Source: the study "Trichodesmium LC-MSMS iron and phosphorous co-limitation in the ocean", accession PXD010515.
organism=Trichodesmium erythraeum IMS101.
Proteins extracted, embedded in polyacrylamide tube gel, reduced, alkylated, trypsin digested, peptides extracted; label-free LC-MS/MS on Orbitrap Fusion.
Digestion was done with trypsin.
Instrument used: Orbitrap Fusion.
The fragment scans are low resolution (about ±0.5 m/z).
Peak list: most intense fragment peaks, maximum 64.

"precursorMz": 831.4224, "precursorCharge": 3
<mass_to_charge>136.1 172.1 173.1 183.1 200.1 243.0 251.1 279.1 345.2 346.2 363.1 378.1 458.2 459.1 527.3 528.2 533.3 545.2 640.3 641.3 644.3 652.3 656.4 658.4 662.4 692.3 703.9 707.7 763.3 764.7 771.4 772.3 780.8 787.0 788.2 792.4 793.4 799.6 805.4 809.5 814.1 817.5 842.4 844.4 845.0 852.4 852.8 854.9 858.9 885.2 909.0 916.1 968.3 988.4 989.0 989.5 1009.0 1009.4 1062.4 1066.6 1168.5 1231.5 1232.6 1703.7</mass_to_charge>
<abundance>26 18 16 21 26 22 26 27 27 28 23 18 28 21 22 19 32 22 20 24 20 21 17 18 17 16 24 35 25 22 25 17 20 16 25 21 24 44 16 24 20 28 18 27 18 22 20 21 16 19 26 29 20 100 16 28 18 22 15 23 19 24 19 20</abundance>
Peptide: QAYLSLLSSGIQNEPQTEKEEK
Reliability: 0.90
Elemental formula: C107H174N28O40
Mass error: +0.5 ppm
Explained intensity: 41%
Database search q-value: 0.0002
Protein match: Methyltransferase type 11 (Tery_3753, Q10Y69)
Order not fixed by the main ion series: Q1-A2, S5-L6, S8-Q12, N13-E14, P15-Q16, K19-K22
Matched peaks:
136.1 imm(Y)
172.1 a2
200.1 b2
345.2 b3-H2O
346.2 b3-NH3
363.1 b3
458.2 b4-H2O
533.3 y4
545.2 b5-H2O
644.3 y5-H2O or y17³⁺
658.4 b6-H2O
662.4 y5
763.3 y6
771.4 b7-H2O
792.4 b15-H2O²⁺
852.4 y15²⁺
909.0 y16²⁺
916.1 b17²⁺
988.4 y8
1009.4 y18²⁺
1231.5 y10
1232.6 y10 isotope
1703.7 y15